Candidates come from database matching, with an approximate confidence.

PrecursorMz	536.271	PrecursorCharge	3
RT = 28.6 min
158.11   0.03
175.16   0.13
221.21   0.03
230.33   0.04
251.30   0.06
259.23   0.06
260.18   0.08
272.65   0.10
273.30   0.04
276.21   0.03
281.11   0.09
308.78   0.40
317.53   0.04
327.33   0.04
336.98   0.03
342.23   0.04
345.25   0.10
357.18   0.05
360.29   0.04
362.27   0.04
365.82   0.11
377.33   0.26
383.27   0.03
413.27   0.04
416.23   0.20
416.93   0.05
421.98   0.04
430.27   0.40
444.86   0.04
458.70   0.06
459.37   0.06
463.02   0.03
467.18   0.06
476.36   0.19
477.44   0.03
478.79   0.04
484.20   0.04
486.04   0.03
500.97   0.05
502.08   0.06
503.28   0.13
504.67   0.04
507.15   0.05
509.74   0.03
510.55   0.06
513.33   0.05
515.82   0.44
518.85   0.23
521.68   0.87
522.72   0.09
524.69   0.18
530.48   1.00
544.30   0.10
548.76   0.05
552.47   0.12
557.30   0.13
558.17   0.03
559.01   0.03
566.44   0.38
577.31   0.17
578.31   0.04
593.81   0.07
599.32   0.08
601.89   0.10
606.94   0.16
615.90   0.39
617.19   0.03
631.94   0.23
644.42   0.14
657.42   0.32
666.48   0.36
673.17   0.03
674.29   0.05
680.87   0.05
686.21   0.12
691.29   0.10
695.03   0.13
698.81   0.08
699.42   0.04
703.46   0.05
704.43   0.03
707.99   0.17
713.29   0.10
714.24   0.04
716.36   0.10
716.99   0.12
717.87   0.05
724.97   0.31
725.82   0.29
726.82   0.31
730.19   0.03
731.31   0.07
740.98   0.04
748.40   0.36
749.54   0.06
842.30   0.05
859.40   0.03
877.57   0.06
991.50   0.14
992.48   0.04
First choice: [TMT6plex]-DRDNEGNTVTTR
Confidence: almost certain
Other contenders: none
Mods: a TMT 6/10/11-plex tag on the N-terminus
Molecular formula: C60[13C]4H108N21[15N]O26
Theoretical neutral mass: 1605.7910 Da
Explained intensity: 53%
Bonds covered: 9 of 11
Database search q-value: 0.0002
Order not shown by the fragments: R2-D3, N4-E5
Interpreted peaks: y1-NH3 at 158.11, y1 at 175.16, y2 at 276.21, b3++ at 308.78, b1 at 345.25, b4++ or y7-H2O++ at 365.82, y3 at 377.33, b5++ at 430.27, b6++ at 458.70, y4 at 476.36, y4 M+1 at 477.44, b7++ at 515.82, precursor-H2O+++ at 530.48, b8-H2O++ at 557.30, b8++ at 566.44, y5 at 577.31, y5 M+1 at 578.31, b3-NH3 at 599.32, b9-H2O++ at 606.94, b9++ at 615.90, y11++ at 631.94, b10-H2O++ at 657.42, b10++ at 666.48, y6 at 691.29, b11-H2O++ at 707.99, b4-NH3 at 713.29, b4-NH3 M+1 at 714.24, b11++ at 716.99, y7 at 748.40, y7 M+1 at 749.54, b5 at 859.40, y9 at 991.50, y9 M+1 at 992.48

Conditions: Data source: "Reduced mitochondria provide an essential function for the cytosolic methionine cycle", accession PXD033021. Taxonomy: Paratrimastix pyriformis. Recorded for this sample: material: cells; tmt channels: differential centrifugation subcellular fractions (LOPIT). Digestion: trypsin. Instrument used: Orbitrap Fusion. Fragmentation used: CID. Fragments were measured at unit resolution, so match them within 0.5 m/z.